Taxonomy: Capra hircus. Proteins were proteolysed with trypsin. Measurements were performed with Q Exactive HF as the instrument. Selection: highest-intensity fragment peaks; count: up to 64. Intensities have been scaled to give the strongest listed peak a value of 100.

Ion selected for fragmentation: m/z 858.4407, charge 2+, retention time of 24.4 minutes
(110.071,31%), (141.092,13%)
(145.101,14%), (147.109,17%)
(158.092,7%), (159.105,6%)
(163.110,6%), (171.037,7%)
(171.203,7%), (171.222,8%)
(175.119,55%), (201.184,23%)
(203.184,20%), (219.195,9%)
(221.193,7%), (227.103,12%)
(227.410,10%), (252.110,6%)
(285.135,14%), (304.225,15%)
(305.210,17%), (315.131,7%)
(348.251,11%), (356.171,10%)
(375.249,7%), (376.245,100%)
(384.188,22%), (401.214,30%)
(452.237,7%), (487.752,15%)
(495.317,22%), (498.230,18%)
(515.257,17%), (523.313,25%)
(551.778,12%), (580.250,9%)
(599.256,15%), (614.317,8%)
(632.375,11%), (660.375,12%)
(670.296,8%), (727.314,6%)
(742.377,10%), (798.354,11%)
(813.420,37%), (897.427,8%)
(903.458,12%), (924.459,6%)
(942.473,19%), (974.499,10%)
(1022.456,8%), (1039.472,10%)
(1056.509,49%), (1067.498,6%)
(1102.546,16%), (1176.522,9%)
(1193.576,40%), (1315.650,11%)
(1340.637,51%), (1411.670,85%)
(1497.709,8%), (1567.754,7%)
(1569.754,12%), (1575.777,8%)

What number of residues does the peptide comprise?
12 residues long.

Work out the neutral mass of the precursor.
Applying (m/z − 1.00728) × 2 yields 1714.867 Da.

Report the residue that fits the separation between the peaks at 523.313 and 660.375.
Subtraction gives 137.062, which matches the residue mass of histidine (H) (137.059).

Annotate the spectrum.
175.119 y1 +R; 401.214 y3 +PE; 515.257 y4 +N; 614.317 y5 +V; 742.377 y6 +Q; 813.420 y7 +A; 942.473 y8 +E; 1056.509 y9 +N; 1193.576 y10 +H; 1340.637 y11 +F; 376.245 b1 +(+304.21)-A; 523.313 b2 +F; 660.375 b3 +H; 903.458 b5 +NE; 974.499 b6 +A; 487.752 b6²⁺; 1102.546 b7 +Q; 551.778 b7²⁺; 1315.650 b9 +VN; 158.092 y1-NH3; 384.188 y3-NH3; 498.230 y4-NH3; 924.459 y8-H2O; 1039.472 y9-NH3; 1176.522 y10-NH3; 348.251 a1; 495.317 a2; 632.375 a3; 227.103 internal PE; 252.110 internal HN; 285.135 internal FH; 315.131 internal NEA; 110.071 H immonium; 305.210 cleaved tag

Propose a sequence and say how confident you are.
(+304.21)-AFHNEAQVNPER
ID confidence: 99%

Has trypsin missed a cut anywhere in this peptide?
No.

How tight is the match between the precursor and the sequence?
The mass error is -1.5 ppm, as the calculated m/z is 858.4420.

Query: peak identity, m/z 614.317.
Assignment for m/z 614.317: y5, i.e. the last 5 residues (VNPER), charge 1+.

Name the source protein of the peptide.
T-complex protein 1 subunit alpha (TCP1, A0A452EVX4), residues 469 to 480.